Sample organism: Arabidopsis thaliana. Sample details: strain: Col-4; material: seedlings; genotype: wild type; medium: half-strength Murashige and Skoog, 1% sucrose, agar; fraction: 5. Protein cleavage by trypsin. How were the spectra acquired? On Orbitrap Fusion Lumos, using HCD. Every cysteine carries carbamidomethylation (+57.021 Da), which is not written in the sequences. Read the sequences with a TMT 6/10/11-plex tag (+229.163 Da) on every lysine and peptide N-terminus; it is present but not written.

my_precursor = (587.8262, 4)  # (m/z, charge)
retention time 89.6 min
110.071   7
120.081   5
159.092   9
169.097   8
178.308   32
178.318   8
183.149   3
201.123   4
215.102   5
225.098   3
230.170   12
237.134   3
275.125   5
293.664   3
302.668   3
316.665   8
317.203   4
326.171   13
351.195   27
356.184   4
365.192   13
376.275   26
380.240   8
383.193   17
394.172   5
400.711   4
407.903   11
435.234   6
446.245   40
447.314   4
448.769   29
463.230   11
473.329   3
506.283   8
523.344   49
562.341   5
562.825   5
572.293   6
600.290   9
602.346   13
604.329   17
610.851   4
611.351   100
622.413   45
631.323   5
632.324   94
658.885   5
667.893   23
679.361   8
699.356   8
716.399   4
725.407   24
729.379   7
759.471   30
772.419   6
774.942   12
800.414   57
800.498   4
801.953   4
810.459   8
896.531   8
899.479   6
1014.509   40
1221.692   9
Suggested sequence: SEWPAVDIPLDHHVFK
P(correct): 99%
Not ruled out: n/a
Formula: C105[13C]8H168N24[15N]2O28 | Intensity explained: 83% | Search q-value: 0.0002 | Precursor neutral mass: 2347.276 Da
Interpreted peaks: 110.071 Imm-H, 120.081 Imm-F, 159.092 Imm-W, 169.097 int. PA, 215.102 int. VD, 230.170 intact tag, 237.134 int. HV, 275.125 int. HH, 317.203 b1+, 326.171 int. DIP, 376.275 y1+, 380.240 y4++, 383.193 int. PAVD, 407.903 y8+++, 446.245 b2+, 448.769 y5++, 463.230 int. PLDH, 506.283 y6++, 523.344 y2+, 562.825 y7++, 600.290 int. PLDHH, 602.346 y8-H2O++, 604.329 a3+, 611.351 y8++, 622.413 y3+, 632.324 b3+, 658.885 y9-H2O++, 667.893 y9++, 699.356 int. PLDHHV, 716.399 y10-H2O++, 725.407 y10++, 729.379 b4+, 759.471 y4+, 772.419 a5+, 774.942 y11++, 800.414 b5+, 801.953 y12-NH3++, 810.459 y12++, 896.531 y5+, 899.479 b6+, 1014.509 b7+, 1221.692 y8+